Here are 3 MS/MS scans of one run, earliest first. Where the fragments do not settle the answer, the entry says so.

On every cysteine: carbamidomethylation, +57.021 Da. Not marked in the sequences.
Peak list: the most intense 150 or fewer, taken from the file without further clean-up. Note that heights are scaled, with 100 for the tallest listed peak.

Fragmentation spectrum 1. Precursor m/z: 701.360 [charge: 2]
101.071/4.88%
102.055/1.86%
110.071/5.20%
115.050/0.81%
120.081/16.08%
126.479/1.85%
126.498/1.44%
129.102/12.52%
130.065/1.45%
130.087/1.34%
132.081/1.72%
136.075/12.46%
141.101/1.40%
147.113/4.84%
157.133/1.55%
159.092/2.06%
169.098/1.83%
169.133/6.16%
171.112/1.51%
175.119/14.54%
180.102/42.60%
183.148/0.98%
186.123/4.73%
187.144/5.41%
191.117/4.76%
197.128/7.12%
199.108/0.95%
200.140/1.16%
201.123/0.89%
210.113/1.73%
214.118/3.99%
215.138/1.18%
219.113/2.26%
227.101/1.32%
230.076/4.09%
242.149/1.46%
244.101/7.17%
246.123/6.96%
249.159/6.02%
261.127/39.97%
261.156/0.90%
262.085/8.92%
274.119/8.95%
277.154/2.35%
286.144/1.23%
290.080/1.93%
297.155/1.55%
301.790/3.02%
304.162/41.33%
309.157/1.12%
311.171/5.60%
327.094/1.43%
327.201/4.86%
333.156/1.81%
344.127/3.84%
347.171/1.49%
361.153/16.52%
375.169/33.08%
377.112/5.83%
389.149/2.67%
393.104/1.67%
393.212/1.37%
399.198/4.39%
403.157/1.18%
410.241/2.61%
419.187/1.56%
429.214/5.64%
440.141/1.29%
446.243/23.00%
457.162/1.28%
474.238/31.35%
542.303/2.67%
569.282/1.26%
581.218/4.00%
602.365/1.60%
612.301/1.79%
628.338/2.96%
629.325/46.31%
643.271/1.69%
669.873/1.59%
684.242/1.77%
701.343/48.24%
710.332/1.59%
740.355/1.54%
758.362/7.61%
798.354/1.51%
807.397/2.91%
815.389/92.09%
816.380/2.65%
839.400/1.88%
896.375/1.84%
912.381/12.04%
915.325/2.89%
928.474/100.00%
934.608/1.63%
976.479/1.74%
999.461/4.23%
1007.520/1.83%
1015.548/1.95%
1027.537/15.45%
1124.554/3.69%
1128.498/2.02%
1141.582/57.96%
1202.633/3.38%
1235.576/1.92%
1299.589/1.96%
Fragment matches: none
Likeliest peptide: no reliable match

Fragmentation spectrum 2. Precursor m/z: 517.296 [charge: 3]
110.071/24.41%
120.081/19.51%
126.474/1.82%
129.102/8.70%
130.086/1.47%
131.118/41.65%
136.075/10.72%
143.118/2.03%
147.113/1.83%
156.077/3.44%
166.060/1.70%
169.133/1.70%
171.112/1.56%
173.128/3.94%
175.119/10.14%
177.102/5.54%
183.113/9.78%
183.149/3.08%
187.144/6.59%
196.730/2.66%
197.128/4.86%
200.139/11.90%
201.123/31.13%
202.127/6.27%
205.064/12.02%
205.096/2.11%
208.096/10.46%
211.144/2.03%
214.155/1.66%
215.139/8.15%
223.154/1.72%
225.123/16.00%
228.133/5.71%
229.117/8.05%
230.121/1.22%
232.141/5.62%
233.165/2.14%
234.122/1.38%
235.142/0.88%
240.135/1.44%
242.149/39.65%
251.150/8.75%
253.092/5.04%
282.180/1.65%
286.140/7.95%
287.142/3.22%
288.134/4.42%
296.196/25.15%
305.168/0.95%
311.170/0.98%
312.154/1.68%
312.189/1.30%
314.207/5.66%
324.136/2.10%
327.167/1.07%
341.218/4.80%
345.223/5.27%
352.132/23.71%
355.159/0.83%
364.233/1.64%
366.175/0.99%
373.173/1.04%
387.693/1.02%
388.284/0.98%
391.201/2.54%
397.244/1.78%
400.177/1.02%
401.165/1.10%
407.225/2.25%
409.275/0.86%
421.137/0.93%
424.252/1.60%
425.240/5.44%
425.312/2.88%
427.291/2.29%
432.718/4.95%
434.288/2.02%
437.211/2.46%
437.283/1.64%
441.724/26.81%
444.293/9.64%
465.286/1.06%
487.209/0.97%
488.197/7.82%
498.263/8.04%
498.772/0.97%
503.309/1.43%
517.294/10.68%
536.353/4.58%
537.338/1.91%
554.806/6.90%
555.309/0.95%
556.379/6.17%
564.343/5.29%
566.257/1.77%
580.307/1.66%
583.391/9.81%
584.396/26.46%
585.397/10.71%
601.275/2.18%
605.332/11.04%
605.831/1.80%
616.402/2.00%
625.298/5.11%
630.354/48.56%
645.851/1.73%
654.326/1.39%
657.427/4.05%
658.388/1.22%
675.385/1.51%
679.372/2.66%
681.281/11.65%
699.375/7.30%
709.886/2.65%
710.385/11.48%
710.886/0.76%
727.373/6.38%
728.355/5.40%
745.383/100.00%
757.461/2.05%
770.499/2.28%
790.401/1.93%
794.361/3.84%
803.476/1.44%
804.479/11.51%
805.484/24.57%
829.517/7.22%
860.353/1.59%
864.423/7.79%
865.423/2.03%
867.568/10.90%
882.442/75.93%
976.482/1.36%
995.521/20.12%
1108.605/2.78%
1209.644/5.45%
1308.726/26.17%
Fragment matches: y1 +R 175.119, y9 995.521, y9²⁺ 498.263, y10 +I 1108.605, y10²⁺ 554.806, y12²⁺ +LQ 675.385, b2 +LS 201.123, b3 +L 314.207, y13-H2O²⁺ 709.886, y13-NH3²⁺ 710.385, b2-H2O 183.113, b3-H2O 296.196, b4-H2O 424.252, b4-NH3 425.240, b5-H2O 537.338, b13-H2O²⁺ 679.372, a2 173.128, p³⁺ 517.294, immonium F 120.081, b2 13C 202.127, y10²⁺ 13C 555.309, y13-NH3²⁺ 13C 710.886
Likeliest peptide: LSLQIKTFNGSSVR (about even, 55%); alternatively something else (about even, 45%)

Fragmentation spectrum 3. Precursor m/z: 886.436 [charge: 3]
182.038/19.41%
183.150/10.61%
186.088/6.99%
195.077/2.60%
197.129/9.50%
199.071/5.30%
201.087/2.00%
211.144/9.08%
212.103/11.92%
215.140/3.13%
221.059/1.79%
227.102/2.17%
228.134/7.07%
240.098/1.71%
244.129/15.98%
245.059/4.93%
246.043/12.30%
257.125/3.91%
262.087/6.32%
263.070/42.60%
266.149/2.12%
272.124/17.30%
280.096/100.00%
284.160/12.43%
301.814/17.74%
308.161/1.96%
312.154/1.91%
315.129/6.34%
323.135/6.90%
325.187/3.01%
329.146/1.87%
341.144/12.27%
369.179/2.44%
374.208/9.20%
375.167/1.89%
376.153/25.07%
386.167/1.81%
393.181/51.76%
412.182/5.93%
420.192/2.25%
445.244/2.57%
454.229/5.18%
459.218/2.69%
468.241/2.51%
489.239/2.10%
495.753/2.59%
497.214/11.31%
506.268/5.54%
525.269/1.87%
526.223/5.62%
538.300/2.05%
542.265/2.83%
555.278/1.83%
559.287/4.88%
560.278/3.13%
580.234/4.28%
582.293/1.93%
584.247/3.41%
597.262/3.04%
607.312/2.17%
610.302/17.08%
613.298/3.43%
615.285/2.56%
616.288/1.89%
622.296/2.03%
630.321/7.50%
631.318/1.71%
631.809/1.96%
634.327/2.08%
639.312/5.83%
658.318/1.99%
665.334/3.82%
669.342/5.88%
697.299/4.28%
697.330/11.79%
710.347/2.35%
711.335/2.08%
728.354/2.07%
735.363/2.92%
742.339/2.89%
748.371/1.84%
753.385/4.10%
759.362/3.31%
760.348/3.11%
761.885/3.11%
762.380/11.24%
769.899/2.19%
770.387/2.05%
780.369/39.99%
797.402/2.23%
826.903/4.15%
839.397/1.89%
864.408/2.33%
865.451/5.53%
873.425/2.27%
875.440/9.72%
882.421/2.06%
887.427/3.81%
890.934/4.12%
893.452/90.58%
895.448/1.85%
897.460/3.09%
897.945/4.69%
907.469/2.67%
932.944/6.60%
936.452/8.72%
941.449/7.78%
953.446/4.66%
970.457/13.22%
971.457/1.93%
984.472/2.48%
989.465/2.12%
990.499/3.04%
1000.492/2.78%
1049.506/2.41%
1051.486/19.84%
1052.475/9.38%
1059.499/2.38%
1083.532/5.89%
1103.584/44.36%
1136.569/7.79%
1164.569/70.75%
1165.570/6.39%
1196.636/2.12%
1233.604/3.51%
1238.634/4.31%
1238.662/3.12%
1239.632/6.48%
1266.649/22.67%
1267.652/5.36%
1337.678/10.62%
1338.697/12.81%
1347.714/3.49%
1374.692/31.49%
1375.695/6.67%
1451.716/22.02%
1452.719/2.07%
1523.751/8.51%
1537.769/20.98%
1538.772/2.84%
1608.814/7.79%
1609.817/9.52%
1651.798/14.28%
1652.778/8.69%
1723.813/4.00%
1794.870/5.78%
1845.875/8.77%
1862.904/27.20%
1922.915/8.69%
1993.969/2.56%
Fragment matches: none
Likeliest peptide: unassigned

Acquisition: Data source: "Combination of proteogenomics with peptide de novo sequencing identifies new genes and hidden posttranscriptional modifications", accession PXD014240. Organism of origin: Sordaria macrospora. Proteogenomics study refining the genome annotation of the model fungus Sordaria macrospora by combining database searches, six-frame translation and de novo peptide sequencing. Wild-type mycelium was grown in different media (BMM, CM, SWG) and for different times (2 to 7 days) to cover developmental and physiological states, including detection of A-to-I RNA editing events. Sample conditions: strain: R19027 (wild type); genotype: wild type; genome: PRJNA391581; material: mycelium; time: 7 days; medium: BMM liquid medium; method: trypsin digestion, pH 8. Digest: trypsin.